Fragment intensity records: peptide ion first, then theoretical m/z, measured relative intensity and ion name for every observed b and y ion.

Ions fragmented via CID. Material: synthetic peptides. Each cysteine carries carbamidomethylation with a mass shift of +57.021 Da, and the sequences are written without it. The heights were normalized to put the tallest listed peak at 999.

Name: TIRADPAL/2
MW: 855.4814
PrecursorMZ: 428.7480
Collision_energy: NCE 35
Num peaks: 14
132.102 180 y1
203.139 30 y2
215.139 20 b2
300.192 220 y3
327.682 130 b6++
363.201 999 b7++
371.240 70 b3
415.219 20 y4
442.277 20 b4
486.256 20 y5
557.304 270 b5
642.357 100 y6
654.357 70 b6
725.394 949 b7

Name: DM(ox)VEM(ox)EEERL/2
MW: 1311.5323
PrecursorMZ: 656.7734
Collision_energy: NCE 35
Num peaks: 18
263.070 180 b2
288.203 100 y2
362.138 130 b3
411.687 10 y6++
417.246 120 y3
491.181 120 b4
525.742 120 y8++
546.288 110 y4
591.226 999 b9++
599.260 90 y9++
638.216 480 b5
675.331 120 y5
767.259 70 b6
822.366 260 y6
896.301 70 b7
951.409 430 y7
1025.344 90 b8
1050.477 350 y8

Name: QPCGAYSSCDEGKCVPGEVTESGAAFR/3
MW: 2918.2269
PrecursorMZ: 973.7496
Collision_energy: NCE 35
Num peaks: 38
322.187 10 y2
369.182 20 y7++
393.224 10 y3
469.241 10 y9++
521.283 40 y5
608.315 90 y6
610.799 310 y12++
660.333 130 y13++
720.780 40 b13++
737.358 90 y7
740.348 20 y14++
764.303 20 b7
804.396 20 y15++
832.907 80 y16++
838.405 140 y8
850.329 40 b15++
851.335 20 b8
897.428 190 y17++
898.855 70 b16++
927.366 20 b17++
937.474 150 y9
954.941 10 y18++
1034.957 20 y19++
1066.516 20 y10
1078.473 70 y20++
1121.989 170 y21++
1123.538 120 y11
1126.393 10 b10
1203.521 160 y22++
1220.591 999 y12
1239.039 40 y23++
1255.435 20 b11
1267.550 40 y24++
1312.457 10 b12
1319.659 50 y13
1347.565 150 y25++
1479.690 40 y14
1664.806 10 y16

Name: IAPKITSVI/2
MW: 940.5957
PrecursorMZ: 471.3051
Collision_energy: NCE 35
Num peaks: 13
185.128 150 b2
231.170 20 y2
318.202 10 y3
379.245 999 y7++
405.758 50 b8++
414.763 30 y8++
419.250 10 y4
523.360 10 b5
624.408 30 b6
711.440 30 b7
757.482 509 y7
810.508 120 b8
828.519 10 y8

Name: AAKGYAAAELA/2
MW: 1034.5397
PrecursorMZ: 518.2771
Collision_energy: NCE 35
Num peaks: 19
203.139 110 y2
271.176 30 b3
281.653 10 b6++
332.182 40 y3
352.690 40 b8++
403.219 100 y4
417.211 260 b9++
447.240 60 y9++
474.256 999 y5
482.759 60 y10++
491.261 150 b5
545.293 40 y6
562.298 100 b6
633.336 150 b7
704.373 140 b8
765.378 30 y8
833.415 679 b9
893.473 40 y9
946.499 30 b10

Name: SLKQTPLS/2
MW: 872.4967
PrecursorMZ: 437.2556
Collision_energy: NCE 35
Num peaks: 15
201.123 206 b2
219.134 15 y2
229.142 44 b4++
316.187 353 y3
328.192 250 b6++
329.218 44 b3
384.734 999 b7++
393.740 44 y7++
417.234 88 y4
457.277 44 b4
545.293 44 y5
558.325 367 b5
655.377 59 b6
673.388 500 y6
768.461 235 b7

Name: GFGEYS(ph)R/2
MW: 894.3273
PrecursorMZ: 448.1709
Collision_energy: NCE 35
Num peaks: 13
175.119 140 y1
205.097 340 b2
262.119 140 b3
317.615 20 y4++
342.117 50 y2
346.126 70 y5++
391.161 290 b4
419.660 799 y6++
505.181 220 y3
554.225 50 b5
634.223 190 y4
691.245 999 y5
721.223 60 b6

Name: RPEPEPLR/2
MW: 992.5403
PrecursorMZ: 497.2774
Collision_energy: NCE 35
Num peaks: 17
175.119 310 y1
254.161 270 b2
305.153 20 b5++
306.179 10 y5++
353.680 40 b6++
383.204 410 b3
385.256 839 y3
410.222 60 b7++
419.227 370 y7++
480.257 310 b4
514.298 20 y4
609.299 999 b5
611.351 829 y5
706.352 30 b6
740.394 150 y6
819.436 430 b7
837.446 430 y7

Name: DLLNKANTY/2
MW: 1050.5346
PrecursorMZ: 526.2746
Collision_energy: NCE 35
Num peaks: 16
182.081 450 y1
229.118 659 b2
283.129 340 y2
342.202 320 b3
397.172 80 y3
412.219 310 y7++
435.738 280 b8++
456.245 120 b4
468.209 110 y4
584.340 110 b5
596.304 190 y5
655.377 120 b6
710.347 919 y6
769.420 450 b7
823.431 999 y7
870.468 759 b8

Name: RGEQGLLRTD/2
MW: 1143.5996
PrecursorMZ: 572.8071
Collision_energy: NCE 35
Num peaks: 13
235.092 111 y2
343.172 259 b3
391.194 37 y3
455.764 999 b8++
471.231 111 b4
504.278 74 y4
506.288 925 b9++
528.253 185 b5
641.337 481 b6
674.383 111 y6
754.421 444 b7
802.442 259 y7
988.506 222 y9

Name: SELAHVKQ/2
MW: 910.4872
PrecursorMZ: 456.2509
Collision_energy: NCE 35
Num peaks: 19
147.076 450 y1
217.082 719 b2
256.153 60 y4++
269.635 20 b5++
275.171 420 y2
291.672 10 y5++
330.166 420 b3
348.214 619 y6++
374.240 470 y3
383.216 140 b7++
401.203 150 b4
412.735 130 y7++
511.299 629 y4
538.262 350 b5
582.336 799 y5
637.330 839 b6
695.420 689 y6
765.425 999 b7
824.462 20 y7

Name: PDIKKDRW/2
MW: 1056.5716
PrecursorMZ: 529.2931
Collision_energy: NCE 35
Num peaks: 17
205.097 80 y1
213.087 220 b2
326.171 100 b3
361.198 160 y2
366.711 60 y5++
423.253 999 y6++
427.248 120 b7++
454.266 60 b4
476.225 140 y3
480.767 110 y7++
582.361 20 b5
604.320 410 y4
697.388 50 b6
732.415 180 y5
845.499 160 y6
853.489 110 b7
960.526 20 y7